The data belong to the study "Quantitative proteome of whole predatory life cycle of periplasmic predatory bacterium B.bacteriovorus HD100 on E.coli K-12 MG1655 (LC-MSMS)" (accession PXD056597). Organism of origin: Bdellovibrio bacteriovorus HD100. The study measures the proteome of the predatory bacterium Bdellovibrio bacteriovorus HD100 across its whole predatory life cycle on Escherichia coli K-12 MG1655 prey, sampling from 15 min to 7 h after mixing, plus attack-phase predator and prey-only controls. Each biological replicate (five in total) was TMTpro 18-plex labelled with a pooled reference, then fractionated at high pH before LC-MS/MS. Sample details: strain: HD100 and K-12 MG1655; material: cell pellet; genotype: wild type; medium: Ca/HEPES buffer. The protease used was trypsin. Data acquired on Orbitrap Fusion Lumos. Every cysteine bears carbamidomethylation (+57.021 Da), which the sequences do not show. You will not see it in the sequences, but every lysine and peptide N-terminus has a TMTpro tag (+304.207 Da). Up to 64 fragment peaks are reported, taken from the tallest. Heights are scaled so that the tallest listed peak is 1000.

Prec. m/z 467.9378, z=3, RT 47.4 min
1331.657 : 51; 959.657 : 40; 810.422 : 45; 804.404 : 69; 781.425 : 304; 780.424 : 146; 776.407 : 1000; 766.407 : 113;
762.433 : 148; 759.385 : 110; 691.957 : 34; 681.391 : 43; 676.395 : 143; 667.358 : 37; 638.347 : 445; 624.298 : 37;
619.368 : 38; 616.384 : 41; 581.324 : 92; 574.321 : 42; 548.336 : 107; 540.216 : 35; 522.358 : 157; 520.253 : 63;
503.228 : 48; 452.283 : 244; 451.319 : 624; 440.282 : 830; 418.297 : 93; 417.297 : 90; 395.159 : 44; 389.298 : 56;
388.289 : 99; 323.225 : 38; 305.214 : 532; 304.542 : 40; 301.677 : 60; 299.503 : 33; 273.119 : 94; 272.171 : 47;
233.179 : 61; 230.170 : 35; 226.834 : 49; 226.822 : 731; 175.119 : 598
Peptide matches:
1. FEGAGNAK | 99%
Theoretical neutral mass: 1400.7909 Da
Bond coverage: 6 of 7
Observed mass: 1400.792 Da
Fragment annotation: 305.214 [intact tag], 451.319 [y(1)], 452.283 [b(1)], 522.358 [y(2)], 581.324 [b(2)], 619.368 [y(3)-NH3], 638.347 [b(3)], 676.395 [y(4)-NH3], 766.407 [b(5)]